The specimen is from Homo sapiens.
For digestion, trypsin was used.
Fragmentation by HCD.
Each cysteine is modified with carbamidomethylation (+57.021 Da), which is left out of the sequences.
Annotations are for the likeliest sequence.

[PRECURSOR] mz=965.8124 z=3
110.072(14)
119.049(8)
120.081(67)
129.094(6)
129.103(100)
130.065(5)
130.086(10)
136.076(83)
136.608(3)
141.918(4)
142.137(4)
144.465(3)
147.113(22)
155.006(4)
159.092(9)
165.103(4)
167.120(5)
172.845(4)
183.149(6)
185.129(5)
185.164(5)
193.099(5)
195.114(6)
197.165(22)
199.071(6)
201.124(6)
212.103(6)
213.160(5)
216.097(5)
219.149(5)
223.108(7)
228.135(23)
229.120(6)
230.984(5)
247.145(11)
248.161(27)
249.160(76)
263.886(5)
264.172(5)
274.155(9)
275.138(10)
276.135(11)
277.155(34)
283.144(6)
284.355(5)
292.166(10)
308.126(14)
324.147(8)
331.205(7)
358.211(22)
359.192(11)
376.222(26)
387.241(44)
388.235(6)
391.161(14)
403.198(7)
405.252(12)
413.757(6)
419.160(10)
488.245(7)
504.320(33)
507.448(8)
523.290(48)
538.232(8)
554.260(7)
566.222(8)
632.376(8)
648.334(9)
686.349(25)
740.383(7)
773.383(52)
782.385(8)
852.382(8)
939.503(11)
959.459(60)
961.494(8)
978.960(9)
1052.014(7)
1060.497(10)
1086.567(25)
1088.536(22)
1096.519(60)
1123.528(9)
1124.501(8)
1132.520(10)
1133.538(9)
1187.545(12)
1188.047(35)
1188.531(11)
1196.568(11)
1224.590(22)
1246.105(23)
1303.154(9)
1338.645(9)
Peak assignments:
* 129.103 = y1-H2O
* 136.076 = imm(Y)
* 249.160 = internal YI-CO
* 120.081 = imm(F)
* 959.459 = y7
* 1096.519 = y8
* 773.383 = y6
* 523.290 = y4
* 387.241 = b3-H2O
* 1188.047 = y19-NH3++
* 277.155 = internal YI
* 504.320 = b4
* 248.161 = y2
* 376.222 = y3
* 686.349 = y5
* 1086.567 = b9
* 1246.105 = y20++
* 228.135 = internal VQ
* 1224.590 = y9
* 358.211 = y3-H2O
* 147.113 = y1
* 308.126 = internal SGY
* 110.072 = imm(H)
* 1187.545 = y19-H2O++
* 405.252 = b3
* 276.135 = internal FQ
* 1196.568 = y19++
* 359.192 = y3-NH3
* 939.503 = b8
* 247.145 = internal FV
* 275.138 = b2-NH3
* 292.166 = b2
* 1132.520 = y18++
* 130.086 = y1-NH3
* 1060.497 = y16++
* 159.092 = imm(W)
* 274.155 = b2-H2O
* 1123.528 = y18-H2O++
* 978.960 = y15++
* 632.376 = b5
* 324.147 = internal HW
* 201.124 = internal VE-CO
* 229.120 = internal VE
* 264.172 = a2
* 185.164 = internal IV-CO
* 216.097 = internal QS
* 219.149 = internal FV-CO
* 213.160 = internal IV
Proposed sequence: KYIVQSGYFVEEN(deam)LQHWSYFQTK (confidence 80%); else KYIVQSGYFVEENLQ(deam)HWSYFQTK (confidence 5%)
The peaks do not settle the modification site.
Protein's organism: Homo sapiens; Observed mass: 2894.415 Da